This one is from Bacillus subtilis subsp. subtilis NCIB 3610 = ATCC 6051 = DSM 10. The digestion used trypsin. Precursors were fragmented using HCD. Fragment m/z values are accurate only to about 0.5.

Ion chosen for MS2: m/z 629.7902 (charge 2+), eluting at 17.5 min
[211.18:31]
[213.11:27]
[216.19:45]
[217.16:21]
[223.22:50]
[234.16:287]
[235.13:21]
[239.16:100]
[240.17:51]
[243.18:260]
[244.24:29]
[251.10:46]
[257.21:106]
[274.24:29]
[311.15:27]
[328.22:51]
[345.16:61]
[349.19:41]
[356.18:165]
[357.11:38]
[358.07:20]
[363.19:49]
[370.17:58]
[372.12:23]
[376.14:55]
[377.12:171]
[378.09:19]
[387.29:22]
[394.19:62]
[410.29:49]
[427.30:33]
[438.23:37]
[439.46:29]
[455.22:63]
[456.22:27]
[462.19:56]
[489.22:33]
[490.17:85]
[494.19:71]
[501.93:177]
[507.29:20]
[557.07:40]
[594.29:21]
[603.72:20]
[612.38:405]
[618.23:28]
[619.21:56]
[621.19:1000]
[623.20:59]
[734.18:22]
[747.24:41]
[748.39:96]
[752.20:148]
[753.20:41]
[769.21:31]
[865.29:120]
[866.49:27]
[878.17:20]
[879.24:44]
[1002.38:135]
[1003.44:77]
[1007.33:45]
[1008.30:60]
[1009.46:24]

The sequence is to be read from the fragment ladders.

Precursor m/z 629.7902 at 2+ works out to 1257.566 Da neutral mass.

Start at 19.018 (water plus a proton) and follow the y series from the C-terminus:
y2 234.16: +215.14 = a mass that would fit K/Q + S, or N + T
y3 363.19: +129.03 = E
y4 494.19: +131.00 = M
y5 623.20: +129.01 = E
y6 752.20: +129.00 = E
y7 865.29: +113.09 = L/I
y8 1002.38: +137.09 = H
From the last y ion to the whole peptide (MH+): 256.19 = a mass that would fit K/Q + K/Q

With a proton (1.007) as the starting point, the b ladder from the N-terminus reads:
b2 257.21: +256.20 = a mass that would fit K/Q + K/Q
b3 394.19: +136.98 = H
b4 507.29: +113.10 = L/I

Result: <gap 256.20>HLEEME<gap 215.14>, incomplete where a mass is shown. L is written for L/I.

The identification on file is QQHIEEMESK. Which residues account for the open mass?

256.20: QQ, 256.117 by calculation
215.14: SK, 215.127 by calculation
Its calculated mass is 1257.566 Da, and the precursor gives 1257.566.

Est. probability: 99%
Annotation:
216.19 y2-H2O
234.16 y2
239.16 b2-H2O
257.21 b2
345.16 y3-H2O
363.19 y3
376.14 b3-H2O
377.12 b3-NH3
378.09 b3-NH3 iso1
394.19 b3
489.22 b4-H2O
490.17 b4-NH3
494.19 y4
501.93 y8^2+
507.29 b4
618.23 b5-H2O
619.21 b5-NH3
621.19 parent-H2O^2+
623.20 y5
734.18 y6-H2O
747.24 b6-H2O
748.39 b6-NH3
752.20 y6
753.20 y6 iso1
865.29 y7
879.24 b7-NH3
1002.38 y8
1003.44 y8 iso1
1007.33 b8-H2O
1008.30 b8-NH3
1009.46 b8-NH3 iso1